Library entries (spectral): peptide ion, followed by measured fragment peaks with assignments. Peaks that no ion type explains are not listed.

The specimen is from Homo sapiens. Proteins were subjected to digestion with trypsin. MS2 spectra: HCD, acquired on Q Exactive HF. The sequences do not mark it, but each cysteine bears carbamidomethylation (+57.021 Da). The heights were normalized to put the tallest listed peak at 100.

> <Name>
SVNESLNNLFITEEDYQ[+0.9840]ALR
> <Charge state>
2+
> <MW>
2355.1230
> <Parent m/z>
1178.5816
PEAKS
175.119[57] [y1]; 244.095[22] [int(NE)]; 288.205[17] [y2]; 331.127[12] [int(NES)]
359.242[14] [y3]; 430.201[11] [b4]; 612.306[14] [b6-H2O]; 651.346[29] [y5]
766.369[16] [y6]; 895.433[20] [y7]; 953.481[16] [b9-H2O]; 954.464[19] [b9-NH3]
971.465[16] [b9]; 1125.515[87] [y9]; 1238.589[70] [y10]; 1385.671[100] [y11]
1498.725[29] [y12]; 1612.778[24] [y13]; 1726.804[34] [y14]
$$$$
Conf.: high, 98%